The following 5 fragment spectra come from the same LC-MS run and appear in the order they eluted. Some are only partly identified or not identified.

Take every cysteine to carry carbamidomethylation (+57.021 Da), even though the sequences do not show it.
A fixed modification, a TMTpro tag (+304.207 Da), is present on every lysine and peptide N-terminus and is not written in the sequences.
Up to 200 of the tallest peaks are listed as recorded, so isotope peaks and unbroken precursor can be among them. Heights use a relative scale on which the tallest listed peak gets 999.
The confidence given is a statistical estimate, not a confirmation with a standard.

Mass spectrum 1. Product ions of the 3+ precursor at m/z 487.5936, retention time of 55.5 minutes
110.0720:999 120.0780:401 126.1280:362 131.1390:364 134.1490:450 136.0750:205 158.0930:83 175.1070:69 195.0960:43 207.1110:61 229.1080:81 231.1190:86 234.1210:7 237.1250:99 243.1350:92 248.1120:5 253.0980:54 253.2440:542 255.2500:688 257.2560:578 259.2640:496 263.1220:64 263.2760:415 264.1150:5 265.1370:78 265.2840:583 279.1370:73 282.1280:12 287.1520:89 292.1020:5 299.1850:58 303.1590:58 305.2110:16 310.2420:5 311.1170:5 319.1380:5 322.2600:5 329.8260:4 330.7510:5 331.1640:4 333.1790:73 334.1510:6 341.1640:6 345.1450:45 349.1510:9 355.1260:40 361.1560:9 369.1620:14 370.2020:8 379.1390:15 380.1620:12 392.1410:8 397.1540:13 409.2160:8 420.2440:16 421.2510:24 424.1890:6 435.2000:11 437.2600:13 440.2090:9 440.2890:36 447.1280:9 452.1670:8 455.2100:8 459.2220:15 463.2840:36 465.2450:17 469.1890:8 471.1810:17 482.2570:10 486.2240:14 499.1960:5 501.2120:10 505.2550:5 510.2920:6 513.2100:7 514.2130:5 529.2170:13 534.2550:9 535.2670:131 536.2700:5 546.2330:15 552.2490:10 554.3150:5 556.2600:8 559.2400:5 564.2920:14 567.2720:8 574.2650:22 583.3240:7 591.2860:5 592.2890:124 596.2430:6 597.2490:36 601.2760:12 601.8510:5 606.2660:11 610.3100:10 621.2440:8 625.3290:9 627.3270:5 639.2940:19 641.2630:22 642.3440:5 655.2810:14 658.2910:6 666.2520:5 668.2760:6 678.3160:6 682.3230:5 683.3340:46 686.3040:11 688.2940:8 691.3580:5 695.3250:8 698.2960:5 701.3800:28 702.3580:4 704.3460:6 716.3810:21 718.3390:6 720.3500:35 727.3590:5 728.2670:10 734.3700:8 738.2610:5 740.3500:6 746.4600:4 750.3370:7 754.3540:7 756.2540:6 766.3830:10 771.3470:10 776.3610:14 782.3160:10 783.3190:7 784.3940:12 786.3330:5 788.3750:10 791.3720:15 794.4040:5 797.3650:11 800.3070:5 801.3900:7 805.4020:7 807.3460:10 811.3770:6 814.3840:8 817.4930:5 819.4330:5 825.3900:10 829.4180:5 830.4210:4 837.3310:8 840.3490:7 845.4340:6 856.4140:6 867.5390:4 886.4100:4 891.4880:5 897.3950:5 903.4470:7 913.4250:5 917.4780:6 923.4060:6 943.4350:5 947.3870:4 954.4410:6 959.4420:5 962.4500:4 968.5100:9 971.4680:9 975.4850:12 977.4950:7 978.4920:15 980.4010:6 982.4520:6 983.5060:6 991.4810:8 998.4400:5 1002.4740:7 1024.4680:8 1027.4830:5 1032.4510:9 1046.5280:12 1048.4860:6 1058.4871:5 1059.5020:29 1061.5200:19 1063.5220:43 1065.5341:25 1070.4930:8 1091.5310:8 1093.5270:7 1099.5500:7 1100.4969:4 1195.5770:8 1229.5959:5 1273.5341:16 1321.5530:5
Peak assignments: -
ID: unidentified

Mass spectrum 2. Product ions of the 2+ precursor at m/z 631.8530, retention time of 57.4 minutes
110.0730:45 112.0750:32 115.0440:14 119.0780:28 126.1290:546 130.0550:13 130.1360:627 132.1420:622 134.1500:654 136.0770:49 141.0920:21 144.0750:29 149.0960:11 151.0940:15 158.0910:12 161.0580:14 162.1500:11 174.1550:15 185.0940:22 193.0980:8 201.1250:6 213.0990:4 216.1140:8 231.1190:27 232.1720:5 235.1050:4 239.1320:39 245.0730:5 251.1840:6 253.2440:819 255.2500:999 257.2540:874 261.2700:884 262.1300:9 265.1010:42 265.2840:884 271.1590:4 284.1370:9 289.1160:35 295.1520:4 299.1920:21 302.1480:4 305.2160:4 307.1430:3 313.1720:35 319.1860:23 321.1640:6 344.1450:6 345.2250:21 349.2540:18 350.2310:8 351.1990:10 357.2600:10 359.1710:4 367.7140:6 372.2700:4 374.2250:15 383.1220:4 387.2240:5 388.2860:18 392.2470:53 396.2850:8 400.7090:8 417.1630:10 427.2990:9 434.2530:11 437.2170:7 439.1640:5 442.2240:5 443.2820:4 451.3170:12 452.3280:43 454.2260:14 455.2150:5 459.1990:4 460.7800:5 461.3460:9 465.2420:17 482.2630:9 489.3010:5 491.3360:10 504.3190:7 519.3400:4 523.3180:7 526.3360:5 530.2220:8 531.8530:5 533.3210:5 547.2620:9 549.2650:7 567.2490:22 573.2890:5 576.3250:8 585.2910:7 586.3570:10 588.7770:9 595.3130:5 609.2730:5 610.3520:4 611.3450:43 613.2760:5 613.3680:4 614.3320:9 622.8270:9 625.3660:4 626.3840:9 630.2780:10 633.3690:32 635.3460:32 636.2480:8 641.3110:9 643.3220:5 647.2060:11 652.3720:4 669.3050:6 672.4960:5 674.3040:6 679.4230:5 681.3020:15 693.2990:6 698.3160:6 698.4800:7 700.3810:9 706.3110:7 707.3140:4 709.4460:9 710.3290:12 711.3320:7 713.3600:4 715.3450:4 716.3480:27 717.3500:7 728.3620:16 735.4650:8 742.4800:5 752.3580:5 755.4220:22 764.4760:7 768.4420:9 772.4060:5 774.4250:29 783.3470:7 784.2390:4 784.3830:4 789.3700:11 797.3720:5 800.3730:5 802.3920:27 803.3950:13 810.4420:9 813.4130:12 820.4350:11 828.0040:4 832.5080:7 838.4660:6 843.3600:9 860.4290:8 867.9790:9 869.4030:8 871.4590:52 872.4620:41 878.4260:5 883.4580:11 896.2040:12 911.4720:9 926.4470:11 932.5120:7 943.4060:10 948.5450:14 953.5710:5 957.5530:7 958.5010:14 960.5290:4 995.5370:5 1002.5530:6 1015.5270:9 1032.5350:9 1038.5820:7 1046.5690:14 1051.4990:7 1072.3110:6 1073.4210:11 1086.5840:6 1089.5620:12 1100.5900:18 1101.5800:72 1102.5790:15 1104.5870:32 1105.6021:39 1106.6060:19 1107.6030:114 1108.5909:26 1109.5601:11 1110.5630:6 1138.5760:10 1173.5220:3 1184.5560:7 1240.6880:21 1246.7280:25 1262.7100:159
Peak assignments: -
ID: unknown

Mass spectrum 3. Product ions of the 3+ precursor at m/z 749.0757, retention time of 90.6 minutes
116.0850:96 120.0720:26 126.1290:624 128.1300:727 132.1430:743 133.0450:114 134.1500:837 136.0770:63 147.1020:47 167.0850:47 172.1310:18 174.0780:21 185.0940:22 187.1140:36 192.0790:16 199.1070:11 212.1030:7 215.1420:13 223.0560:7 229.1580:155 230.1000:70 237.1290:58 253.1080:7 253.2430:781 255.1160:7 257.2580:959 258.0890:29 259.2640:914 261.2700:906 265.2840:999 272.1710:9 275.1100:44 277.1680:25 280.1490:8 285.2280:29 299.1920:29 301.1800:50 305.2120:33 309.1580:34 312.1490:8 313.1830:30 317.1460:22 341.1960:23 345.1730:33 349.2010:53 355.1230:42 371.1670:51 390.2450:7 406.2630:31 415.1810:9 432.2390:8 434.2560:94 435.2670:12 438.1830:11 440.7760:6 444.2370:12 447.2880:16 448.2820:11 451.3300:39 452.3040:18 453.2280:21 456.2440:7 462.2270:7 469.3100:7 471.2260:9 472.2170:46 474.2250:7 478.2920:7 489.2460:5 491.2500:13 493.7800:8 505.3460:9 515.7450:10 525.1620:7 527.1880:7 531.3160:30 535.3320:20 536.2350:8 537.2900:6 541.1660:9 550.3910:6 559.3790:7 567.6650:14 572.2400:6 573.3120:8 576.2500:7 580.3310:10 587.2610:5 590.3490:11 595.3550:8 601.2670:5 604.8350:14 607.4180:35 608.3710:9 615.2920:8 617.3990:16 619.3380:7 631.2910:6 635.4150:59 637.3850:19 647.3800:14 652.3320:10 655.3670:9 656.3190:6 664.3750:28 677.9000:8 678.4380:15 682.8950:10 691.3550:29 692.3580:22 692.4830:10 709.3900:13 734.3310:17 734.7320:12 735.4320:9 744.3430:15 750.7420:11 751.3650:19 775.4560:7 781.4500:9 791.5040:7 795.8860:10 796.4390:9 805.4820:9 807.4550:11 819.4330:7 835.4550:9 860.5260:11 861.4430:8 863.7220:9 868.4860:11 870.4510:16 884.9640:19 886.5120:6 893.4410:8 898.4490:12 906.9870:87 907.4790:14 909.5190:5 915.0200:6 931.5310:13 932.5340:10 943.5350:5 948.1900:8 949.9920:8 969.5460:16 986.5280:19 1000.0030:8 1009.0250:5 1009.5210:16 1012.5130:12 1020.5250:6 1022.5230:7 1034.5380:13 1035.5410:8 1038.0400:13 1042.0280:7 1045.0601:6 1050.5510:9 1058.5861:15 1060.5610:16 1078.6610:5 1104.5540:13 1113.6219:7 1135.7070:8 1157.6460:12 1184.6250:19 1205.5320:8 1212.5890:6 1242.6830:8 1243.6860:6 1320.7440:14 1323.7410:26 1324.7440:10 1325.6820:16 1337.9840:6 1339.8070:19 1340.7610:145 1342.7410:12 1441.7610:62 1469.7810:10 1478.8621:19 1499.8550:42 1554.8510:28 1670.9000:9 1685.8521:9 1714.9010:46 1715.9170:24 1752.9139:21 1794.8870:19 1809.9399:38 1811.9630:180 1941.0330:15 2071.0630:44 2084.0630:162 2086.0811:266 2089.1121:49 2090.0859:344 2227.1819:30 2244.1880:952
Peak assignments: -
ID: no reliable match

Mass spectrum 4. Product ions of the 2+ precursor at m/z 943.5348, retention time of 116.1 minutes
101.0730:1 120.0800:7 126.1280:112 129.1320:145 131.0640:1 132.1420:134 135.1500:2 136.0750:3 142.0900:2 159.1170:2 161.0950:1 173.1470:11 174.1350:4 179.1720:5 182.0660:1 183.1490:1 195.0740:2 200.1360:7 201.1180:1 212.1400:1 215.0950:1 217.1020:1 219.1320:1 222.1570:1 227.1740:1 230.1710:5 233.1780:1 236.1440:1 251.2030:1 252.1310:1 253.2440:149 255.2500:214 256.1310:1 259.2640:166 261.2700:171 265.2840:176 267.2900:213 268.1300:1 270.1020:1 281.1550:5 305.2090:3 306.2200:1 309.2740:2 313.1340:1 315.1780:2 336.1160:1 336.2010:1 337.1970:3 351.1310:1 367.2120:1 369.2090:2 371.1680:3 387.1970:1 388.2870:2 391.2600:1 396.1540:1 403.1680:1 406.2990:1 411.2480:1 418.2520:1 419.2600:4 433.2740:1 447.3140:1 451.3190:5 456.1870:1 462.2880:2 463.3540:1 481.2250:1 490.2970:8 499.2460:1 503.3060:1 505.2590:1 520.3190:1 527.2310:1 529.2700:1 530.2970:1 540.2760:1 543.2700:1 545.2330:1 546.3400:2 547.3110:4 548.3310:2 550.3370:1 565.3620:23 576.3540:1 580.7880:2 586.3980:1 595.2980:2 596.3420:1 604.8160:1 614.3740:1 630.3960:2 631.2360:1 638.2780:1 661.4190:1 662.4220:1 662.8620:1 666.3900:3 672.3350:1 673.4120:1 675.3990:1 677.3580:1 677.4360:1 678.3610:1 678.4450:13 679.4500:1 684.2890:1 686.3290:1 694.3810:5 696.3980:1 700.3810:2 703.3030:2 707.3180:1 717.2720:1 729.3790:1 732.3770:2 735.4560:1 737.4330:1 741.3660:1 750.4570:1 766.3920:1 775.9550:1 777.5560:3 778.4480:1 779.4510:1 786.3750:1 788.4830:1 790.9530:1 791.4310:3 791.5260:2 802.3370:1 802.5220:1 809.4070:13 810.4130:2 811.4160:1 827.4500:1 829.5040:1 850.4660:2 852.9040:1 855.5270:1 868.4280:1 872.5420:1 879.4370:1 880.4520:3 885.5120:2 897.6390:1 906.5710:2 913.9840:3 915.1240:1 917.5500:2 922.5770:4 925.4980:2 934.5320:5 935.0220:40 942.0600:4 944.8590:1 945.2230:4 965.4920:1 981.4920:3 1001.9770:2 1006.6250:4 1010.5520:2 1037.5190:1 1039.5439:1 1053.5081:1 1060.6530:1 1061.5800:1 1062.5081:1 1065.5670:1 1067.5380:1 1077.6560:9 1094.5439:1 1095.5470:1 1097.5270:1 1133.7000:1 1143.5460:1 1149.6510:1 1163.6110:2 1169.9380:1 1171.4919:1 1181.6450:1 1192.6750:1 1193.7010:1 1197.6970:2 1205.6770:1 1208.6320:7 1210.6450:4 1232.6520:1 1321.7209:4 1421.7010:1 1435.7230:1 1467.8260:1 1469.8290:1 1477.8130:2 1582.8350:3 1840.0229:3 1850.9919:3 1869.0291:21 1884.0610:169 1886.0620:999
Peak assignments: -
ID: unassigned

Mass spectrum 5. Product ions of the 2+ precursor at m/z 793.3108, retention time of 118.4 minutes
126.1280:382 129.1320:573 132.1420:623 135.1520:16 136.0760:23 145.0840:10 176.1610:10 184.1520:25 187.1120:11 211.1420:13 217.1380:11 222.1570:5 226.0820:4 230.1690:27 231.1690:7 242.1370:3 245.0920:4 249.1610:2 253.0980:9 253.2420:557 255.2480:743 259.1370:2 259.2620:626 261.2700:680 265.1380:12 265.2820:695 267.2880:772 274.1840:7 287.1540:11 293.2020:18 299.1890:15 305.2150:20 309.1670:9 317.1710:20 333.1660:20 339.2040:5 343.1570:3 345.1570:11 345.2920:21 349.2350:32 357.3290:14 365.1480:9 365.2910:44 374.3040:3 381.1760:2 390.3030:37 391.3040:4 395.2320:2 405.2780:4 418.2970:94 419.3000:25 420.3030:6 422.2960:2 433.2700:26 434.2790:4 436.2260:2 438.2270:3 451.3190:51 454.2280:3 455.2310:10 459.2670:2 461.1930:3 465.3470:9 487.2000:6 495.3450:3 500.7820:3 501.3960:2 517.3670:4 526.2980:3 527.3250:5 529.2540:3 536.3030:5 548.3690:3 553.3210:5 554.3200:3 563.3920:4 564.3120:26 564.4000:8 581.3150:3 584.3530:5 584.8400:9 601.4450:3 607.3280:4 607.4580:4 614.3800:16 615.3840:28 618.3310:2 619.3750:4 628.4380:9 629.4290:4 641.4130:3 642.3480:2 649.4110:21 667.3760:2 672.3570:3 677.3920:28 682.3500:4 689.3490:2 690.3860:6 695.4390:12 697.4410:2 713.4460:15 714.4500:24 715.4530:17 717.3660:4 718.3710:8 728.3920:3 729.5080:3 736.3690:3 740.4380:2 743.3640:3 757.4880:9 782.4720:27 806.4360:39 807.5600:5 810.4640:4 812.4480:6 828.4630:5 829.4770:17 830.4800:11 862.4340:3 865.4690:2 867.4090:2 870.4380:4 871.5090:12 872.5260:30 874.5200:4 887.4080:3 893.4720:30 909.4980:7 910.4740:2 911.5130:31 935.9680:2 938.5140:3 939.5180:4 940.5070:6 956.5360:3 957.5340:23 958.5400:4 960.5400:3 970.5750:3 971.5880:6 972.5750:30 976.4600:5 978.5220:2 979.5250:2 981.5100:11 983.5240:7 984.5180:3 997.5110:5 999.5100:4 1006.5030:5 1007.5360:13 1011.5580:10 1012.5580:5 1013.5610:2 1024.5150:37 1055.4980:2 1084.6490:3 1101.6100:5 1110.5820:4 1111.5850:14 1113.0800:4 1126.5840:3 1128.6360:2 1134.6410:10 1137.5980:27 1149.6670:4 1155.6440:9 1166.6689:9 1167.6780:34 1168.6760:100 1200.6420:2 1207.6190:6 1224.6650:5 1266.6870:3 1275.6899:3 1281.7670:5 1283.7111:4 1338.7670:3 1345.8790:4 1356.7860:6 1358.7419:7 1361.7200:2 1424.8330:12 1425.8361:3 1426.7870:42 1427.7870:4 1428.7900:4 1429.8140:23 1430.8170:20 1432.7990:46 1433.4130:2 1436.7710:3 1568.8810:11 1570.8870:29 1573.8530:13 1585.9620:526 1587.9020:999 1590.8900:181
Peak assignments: -
ID: not identified

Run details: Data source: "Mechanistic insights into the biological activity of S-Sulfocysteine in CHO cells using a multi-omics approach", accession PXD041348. Sample organism: Cricetulus griseus. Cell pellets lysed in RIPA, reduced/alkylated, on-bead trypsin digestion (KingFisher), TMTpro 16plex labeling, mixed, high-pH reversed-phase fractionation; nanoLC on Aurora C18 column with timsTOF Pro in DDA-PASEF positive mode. Experimental condition: run type: fraction series; strain: CHO-K1 GS; material: cells; extract: tryptic peptides, high pH reversed-phase fraction; fraction: fraction 3. Enzymatic digestion was performed using trypsin. Mass spectrometer: timsTOF Pro.